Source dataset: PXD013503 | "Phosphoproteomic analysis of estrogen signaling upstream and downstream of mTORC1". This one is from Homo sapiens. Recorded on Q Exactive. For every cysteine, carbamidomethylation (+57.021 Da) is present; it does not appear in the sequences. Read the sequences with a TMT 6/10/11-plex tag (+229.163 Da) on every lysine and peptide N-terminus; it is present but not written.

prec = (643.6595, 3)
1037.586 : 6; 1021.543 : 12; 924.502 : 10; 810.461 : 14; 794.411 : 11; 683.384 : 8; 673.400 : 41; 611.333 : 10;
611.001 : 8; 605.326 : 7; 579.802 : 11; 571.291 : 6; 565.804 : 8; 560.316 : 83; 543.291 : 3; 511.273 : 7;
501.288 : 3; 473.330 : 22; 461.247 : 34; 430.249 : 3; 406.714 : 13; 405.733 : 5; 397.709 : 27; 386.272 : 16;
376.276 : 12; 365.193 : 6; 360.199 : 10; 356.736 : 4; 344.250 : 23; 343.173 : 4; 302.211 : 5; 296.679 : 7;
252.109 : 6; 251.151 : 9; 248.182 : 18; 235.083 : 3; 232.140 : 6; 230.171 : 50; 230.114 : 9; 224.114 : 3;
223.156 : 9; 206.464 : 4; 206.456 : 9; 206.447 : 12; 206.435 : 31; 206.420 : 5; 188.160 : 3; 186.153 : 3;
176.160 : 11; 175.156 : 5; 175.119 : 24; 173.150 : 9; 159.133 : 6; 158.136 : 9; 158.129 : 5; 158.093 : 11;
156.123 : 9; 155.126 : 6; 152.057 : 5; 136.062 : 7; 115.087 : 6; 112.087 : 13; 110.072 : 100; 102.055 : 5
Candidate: RHS(ph)SDINHLVTQGR - fairly confident; RHSS(ph)DINHLVTQGR - doubtful
Modified residues: phosphorylation on S3 | Monoisotopic mass: 1927.9581 Da | Bond coverage: 10 of 13 | Source protein: Formin-binding protein 1-like (FNBP1L, Q5T0N5) | Location: 486-499
Annotated peaks under the best match:
110.072 → imm H
112.087 → imm R-NH3
158.093 → y_1-NH3
175.119 → y_1
223.156 → int. HL-CO
224.114 → int. NH-CO
230.114 → int. TQ
230.171 → tag ion
232.140 → y_2
251.151 → int. HL
252.109 → int. NH
296.679 → b_3-H3PO4^2
343.173 → y_3-NH3
360.199 → y_3
365.193 → int. INH
386.272 → b_1
397.709 → b_5-H3PO4^2
405.733 → y_7^2
461.247 → y_4
511.273 → b_7-H3PO4^2
543.291 → y_5-NH3
560.316 → y_5
579.802 → b_8-H3PO4^2
611.001 → precursor-H3PO4^3
611.333 → precursor-H3PO4^3 iso1
673.400 → y_6
794.411 → b_5-H3PO4
810.461 → y_7
924.502 → y_8
1021.543 → b_7-H3PO4
1037.586 → y_9